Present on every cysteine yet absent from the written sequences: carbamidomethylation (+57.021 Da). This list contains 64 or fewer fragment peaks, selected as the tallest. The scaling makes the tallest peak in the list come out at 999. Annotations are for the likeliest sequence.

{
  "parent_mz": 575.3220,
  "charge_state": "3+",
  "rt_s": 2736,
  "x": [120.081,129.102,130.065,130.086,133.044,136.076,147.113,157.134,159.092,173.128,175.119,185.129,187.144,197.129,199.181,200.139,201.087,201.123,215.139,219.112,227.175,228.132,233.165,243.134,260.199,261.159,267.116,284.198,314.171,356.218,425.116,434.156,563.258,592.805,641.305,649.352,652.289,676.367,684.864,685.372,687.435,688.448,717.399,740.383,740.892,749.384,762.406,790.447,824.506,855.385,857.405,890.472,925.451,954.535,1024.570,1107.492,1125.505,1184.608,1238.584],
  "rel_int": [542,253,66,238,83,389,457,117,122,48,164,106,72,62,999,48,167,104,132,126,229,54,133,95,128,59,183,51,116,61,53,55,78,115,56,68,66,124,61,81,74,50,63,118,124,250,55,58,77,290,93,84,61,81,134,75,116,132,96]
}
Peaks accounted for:
* 147.113 = y1 +K
* 260.199 = y2 +L
* 187.144 = y3^2 +L
* 687.435 = y6 +SIN
* 824.506 = y7 +H
* 1024.570 = y9 +AE
* 1184.608 = y10 +C
* 592.805 = y10^2
* 649.352 = y11^2 +L
* 684.864 = y12^2 +A
* 749.384 = y13^2 +E
* 227.175 = b2 +LI
* 356.218 = b3 +E
* 129.102 = y1-H2O
* 130.086 = y1-NH3
* 676.367 = y12-NH3^2
* 740.383 = y13-H2O^2
* 199.181 = a2
* 157.134 = AL-CO internal
* 173.128 = SI-CO internal
* 185.129 = AL internal
* 200.139 = IN-CO internal
* 201.087 = EA internal
* 201.123 = SI internal
* 215.139 = IE-CO internal
* 228.132 = IN internal
* 243.134 = IE internal
* 314.171 = IEA internal
* 133.044 = imm C(cam)
* 685.372 = y12^2 isotope
Ranked matches:
- LIEALCAEHSINLLK | very high
Matched intensity: 58% | Backbone bonds with an ion: 10 of 14 | Measured neutral mass: 1722.944 Da | Stretches of unproven order: A7-E8, S10-N12

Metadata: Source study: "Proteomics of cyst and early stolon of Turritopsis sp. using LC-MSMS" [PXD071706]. Sample details: organism: Turritopsis sp; material: cyst; treatment: mechanical injury. enzyme=trypsin. The fragmentation method was HCD, and the measurements were made on LTQ Orbitrap.